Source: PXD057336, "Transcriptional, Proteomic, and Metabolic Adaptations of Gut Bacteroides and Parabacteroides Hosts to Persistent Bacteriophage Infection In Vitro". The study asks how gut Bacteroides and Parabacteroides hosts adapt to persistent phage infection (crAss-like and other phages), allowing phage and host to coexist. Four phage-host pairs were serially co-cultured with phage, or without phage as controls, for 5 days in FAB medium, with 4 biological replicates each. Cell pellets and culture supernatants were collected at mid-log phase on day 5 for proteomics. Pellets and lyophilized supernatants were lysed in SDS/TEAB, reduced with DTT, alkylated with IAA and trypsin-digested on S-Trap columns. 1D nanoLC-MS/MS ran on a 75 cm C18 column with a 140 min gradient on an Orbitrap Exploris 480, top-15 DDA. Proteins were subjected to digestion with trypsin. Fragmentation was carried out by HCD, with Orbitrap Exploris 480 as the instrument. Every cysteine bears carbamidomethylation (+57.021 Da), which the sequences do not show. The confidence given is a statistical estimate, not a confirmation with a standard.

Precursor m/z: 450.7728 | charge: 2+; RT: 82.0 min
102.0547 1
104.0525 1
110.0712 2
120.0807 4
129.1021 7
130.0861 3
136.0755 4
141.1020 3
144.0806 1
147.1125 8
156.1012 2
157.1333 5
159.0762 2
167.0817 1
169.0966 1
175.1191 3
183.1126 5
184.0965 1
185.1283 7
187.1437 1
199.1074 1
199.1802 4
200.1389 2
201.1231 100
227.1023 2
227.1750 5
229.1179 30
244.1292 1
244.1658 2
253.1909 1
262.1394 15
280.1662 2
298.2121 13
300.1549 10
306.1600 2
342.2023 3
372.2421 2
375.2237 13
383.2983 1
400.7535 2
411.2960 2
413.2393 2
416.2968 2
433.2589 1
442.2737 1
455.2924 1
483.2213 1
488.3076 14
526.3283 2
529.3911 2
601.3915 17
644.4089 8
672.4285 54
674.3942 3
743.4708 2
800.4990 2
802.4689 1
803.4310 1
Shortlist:
- DLALLLDK (prob. 50%)
- DLALLIDK (prob. 50%)
The I/L forms fit the peaks equally well.
Measured neutral mass: 899.531 Da
Matched peaks for the leading candidate: {"129.1021": "y1-H2O", "130.0861": "y1-NH3", "147.1125": "y1", "157.1333": "int. LA-CO", "185.1283": "int. LA", "199.1802": "int. LL-CO", "201.1231": "a2", "227.1750": "int. LL", "229.1179": "b2", "244.1292": "y2-H2O", "262.1394": "y2", "298.2121": "int. LAL", "300.1549": "b3", "342.2023": "int. LLD", "375.2237": "y3", "411.2960": "int. LALL", "413.2393": "b4", "488.3076": "y4", "526.3283": "b5", "601.3915": "y5", "672.4285": "y6"}